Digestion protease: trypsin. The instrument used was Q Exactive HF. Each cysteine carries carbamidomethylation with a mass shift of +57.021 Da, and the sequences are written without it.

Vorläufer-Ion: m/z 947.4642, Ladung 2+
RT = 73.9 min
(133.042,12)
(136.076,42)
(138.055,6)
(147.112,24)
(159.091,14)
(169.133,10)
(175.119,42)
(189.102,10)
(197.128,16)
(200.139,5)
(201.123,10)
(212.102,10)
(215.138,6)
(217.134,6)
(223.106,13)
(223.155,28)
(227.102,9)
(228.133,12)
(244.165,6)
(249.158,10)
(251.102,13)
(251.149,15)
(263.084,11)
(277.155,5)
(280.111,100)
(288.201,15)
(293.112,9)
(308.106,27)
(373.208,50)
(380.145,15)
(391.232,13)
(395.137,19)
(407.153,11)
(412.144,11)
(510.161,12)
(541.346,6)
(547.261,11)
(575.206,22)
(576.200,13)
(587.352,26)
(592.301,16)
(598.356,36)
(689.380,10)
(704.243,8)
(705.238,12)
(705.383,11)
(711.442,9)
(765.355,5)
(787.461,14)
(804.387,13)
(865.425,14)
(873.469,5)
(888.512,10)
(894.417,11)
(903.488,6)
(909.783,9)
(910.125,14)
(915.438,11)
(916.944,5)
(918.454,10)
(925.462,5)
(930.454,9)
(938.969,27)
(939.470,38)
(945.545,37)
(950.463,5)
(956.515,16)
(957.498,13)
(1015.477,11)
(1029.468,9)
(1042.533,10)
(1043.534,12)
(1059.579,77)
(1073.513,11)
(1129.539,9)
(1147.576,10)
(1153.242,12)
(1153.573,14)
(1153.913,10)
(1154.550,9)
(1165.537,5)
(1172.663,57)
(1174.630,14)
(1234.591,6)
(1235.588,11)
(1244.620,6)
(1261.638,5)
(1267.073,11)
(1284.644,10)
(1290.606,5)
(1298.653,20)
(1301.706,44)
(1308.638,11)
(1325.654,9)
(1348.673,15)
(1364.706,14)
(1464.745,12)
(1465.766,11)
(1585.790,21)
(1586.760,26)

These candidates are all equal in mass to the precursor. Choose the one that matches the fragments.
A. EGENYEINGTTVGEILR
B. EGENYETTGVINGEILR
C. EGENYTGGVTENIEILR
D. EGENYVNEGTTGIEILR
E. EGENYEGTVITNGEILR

Pick A, EGENYEINGTTVGEILR. Number of matched b and y ions: 9 for A, 6 for B, 4 for C, 4 for D and 6 for E.

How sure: very high, 99%
Labelled peaks: 1059.579 (y(10)), 1172.663 (y(11)), 1301.706 (y(12)), 136.076 (imm Y), 175.119 (y(1)), 945.545 (y(9)), 587.352 (y(5)), 575.206 (b(5)-H2O), 288.201 (y(2)), 787.461 (y(7)), 576.200 (b(5)-NH3), 705.238 (b(6)-NH3), 412.144 (b(4)-H2O), 407.153 (int ENY), 888.512 (y(8)), 704.243 (b(6)-H2O)